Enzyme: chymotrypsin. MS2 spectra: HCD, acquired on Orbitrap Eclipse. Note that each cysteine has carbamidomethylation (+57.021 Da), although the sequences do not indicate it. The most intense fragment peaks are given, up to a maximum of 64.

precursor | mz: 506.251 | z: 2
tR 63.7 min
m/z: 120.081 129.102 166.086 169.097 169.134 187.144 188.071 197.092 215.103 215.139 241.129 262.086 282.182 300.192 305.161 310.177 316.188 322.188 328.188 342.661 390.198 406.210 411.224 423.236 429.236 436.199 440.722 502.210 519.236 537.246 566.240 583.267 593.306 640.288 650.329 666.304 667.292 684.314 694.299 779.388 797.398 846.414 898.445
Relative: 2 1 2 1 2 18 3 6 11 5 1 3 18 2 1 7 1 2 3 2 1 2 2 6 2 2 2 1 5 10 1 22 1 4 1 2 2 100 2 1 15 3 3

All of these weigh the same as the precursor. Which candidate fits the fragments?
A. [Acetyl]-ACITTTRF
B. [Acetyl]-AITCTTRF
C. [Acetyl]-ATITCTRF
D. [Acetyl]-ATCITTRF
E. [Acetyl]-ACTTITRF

Candidate C, [Acetyl]-ATITCTRF. Counting the matched b and y ions gives 5 for A, 8 for B, 12 for C, 7 for D and 5 for E.

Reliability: 0.99
Fragment ions:
- 166.086: y1
- 322.188: y2
- 423.236: y3
- 583.267: y4
- 684.314: y5
- 342.661: y5²⁺
- 797.398: y6
- 898.445: y7
- 215.103: b2
- 328.188: b3
- 429.236: b4
- 846.414: b7
- 305.161: y2-NH3
- 406.210: y3-NH3
- 566.240: y4-NH3
- 666.304: y5-H2O
- 667.292: y5-NH3
- 779.388: y6-H2O
- 390.198: y6-H2O²⁺
- 440.722: y7-H2O²⁺
- 197.092: b2-H2O
- 310.177: b3-H2O
- 411.224: b4-H2O
- 300.192: a3
- 187.144: int TI-CO
- 215.139: int TI
- 262.086: int TC
- 316.188: int TIT
- 519.236: int TCTR
- 120.081: Imm-F